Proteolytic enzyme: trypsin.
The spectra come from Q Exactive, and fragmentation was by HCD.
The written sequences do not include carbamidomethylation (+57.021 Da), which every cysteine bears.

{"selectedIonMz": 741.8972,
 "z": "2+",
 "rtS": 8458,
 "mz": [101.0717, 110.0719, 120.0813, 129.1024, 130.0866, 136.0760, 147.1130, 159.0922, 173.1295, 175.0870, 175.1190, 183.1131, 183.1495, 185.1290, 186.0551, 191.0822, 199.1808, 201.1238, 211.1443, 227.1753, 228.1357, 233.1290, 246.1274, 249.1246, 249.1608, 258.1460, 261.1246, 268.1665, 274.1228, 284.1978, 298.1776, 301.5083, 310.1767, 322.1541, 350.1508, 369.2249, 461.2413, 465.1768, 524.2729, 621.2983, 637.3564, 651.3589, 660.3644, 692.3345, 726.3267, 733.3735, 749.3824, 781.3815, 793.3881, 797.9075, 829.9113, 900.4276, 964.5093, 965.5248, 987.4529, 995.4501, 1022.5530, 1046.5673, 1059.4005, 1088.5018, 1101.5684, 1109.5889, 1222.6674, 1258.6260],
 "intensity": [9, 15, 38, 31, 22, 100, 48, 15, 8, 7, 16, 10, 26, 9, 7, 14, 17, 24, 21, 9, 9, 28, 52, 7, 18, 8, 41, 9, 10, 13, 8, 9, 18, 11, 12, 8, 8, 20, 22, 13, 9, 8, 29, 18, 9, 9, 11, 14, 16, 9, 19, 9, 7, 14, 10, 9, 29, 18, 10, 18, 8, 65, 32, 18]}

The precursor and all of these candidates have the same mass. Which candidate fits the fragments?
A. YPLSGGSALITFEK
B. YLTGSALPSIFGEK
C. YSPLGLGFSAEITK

Answer: A (YPLSGGSALITFEK).

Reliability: firm, 99%
Explained peaks:
y(1)	147.1130
y(4)	524.2729
y(5)	637.3564
y(9)	965.5248
y(10)	1022.5530
y(11)	1109.5889
y(12)	1222.6674
y(13)++	660.3644
b(2)	261.1246
b(4)	461.2413
y(1)-H2O	129.1024
y(1)-NH3	130.0866
y(2)-H2O	258.1460
y(13)-H2O++	651.3589
a(2)	233.1290
int(LS-CO)	173.1295
int(LS-H2O)	183.1131
int(PL-CO)	183.1495
int(AL)	185.1290
int(LI-CO)	199.1808
int(LS)	201.1238
int(PL)	211.1443
int(LI)	227.1753
int(TF)	249.1246
int(PLS)	298.1776
imm F	120.0813
imm Y	136.0760